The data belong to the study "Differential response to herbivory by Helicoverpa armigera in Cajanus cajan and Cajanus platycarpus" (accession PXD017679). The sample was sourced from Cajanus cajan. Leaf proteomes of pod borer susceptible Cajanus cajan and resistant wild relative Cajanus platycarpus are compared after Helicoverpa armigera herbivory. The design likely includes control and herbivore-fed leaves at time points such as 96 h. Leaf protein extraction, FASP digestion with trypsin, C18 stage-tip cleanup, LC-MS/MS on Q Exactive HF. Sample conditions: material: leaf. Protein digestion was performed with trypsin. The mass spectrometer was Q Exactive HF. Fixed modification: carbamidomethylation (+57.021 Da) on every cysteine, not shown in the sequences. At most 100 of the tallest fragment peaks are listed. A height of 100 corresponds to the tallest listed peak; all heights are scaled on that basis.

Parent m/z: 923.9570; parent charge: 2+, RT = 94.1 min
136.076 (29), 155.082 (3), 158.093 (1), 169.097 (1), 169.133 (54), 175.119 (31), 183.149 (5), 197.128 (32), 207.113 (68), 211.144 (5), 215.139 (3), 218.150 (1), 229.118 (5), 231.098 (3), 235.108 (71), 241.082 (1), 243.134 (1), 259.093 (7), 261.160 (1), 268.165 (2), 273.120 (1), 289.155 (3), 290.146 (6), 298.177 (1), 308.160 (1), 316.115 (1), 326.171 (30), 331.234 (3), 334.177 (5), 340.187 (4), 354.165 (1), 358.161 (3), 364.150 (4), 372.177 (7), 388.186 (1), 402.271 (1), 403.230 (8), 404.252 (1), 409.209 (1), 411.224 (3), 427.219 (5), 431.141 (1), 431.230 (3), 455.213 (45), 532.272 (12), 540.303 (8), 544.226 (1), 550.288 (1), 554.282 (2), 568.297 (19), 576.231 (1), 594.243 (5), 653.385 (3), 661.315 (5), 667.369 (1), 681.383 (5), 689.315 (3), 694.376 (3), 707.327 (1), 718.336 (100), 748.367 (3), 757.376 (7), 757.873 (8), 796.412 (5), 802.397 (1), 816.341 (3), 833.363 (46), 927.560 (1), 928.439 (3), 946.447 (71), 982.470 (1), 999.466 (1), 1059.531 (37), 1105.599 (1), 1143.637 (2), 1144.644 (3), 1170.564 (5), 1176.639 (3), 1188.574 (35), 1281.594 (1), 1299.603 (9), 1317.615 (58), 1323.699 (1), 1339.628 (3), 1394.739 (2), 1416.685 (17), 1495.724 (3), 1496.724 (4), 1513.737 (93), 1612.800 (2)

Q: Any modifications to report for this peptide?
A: Yes, the following: deamidation on N10.

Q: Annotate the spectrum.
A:
175.119,y1
290.146,y2
403.230,y3
532.272,y4
661.315,y5
718.336,y6
833.363,y7
946.447,y8
1059.531,y9
1188.574,y10
1317.615,y11
1416.685,y12
1513.737,y13
757.376,y13(2+)
1612.800,y14
235.108,b2
334.177,b3
431.230,b4
158.093,y1-NH3
273.120,y2-NH3
816.341,y7-NH3
928.439,y8-H2O
1170.564,y10-H2O
1299.603,y11-H2O
1495.724,y13-H2O
1496.724,y13-NH3
748.367,y13-H2O(2+)
207.113,a2
169.133,internal VP-CO
197.128,internal VP
215.139,internal EI-CO
229.118,internal VE
231.098,internal EE-CO
241.082,internal EE-H2O
243.134,internal EI
259.093,internal EE
308.160,internal PVE-H2O
316.115,internal GEE
326.171,internal PVE
354.165,internal EEI-H2O
358.161,internal VEE
372.177,internal EEI
431.141,internal N[+0.9840]GEE
455.213,internal PVEE
568.297,internal PVEEI
681.383,internal PVEEIL
136.076,imm Y
757.873,y13(2+) M+1

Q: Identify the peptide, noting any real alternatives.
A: AYVPVEEILN[+0.9840]GEEIDR [almost certain]

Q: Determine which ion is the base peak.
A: Peak m/z 718.336 -> y6: the last 6 residues (GEEIDR), charge 1+.

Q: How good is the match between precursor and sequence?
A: Calc. m/z 923.9571, error -0.1 ppm.

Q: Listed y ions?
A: y1, y2, y3, y4, y5, y6, y7, y8, y9, y10, y11, y12, y13 and y14.

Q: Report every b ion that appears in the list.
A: b2, b3 and b4.